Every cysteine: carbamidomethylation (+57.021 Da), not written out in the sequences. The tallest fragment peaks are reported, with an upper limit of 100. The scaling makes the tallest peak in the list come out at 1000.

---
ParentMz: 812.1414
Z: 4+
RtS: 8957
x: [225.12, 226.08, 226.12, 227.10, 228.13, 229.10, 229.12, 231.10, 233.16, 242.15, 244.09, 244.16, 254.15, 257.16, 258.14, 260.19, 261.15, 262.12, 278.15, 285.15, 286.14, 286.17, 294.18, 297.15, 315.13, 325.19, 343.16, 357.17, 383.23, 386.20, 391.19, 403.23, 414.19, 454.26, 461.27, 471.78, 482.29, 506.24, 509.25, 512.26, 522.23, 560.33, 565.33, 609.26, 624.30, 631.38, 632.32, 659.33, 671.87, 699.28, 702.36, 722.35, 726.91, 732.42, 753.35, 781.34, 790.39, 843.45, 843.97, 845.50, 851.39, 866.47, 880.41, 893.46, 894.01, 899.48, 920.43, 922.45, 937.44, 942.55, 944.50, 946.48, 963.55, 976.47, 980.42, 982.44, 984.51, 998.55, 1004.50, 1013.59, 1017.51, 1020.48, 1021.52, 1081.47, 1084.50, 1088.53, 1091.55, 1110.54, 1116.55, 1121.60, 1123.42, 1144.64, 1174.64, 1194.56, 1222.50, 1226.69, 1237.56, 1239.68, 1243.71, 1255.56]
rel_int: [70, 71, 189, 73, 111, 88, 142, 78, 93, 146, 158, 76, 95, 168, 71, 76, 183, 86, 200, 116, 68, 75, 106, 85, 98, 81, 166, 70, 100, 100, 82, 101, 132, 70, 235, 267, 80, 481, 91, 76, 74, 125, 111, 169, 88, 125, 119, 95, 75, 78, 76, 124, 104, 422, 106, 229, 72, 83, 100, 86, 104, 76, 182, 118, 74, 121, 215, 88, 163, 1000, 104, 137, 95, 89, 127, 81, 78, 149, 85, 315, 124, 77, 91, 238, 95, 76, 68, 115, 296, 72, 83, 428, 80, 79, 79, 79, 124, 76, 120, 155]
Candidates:
  AGGVEFGYVGFGGGMGGGMANEVMAPITAVTVNK - very high, 99%
Modified residues: none; Chemical formula: C142H221N37O44S3; Bonds covered: 17 of 33; From protein: Keratin, type II cytoskeletal 8-like (LOC115583920, A0A671XHD7); Species: Sparus aurata; Neutral mass: 3244.536 Da
Assigned peaks:
y9: 942.55
y11: 1144.64
y7: 732.42
y10: 1013.59
y9++: 471.78
y4: 461.27
b8: 781.34
y2: 261.15
b9: 880.41
a4: 257.16
int(NEV): 343.16
b10: 937.44
b14: 1255.56
b5: 414.19
y5: 560.33
y6: 631.38
b14-H2O: 1237.56
y12: 1243.71
b4: 285.15
a8: 753.35
int(APIT): 383.23
a5: 386.20
int(ANE): 315.13
b11: 1084.50
y8: 845.50
int(GFG): 262.12
int(PITAV): 482.29
int(ITA): 286.17
int(GVE): 286.14

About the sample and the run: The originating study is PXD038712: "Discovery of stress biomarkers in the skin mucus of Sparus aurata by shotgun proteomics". Organism: Sparus aurata. Recorded for this sample: material: skin mucus; treatment: hypoxia. The proteins underwent trypsin digestion. Measured on Q Exactive.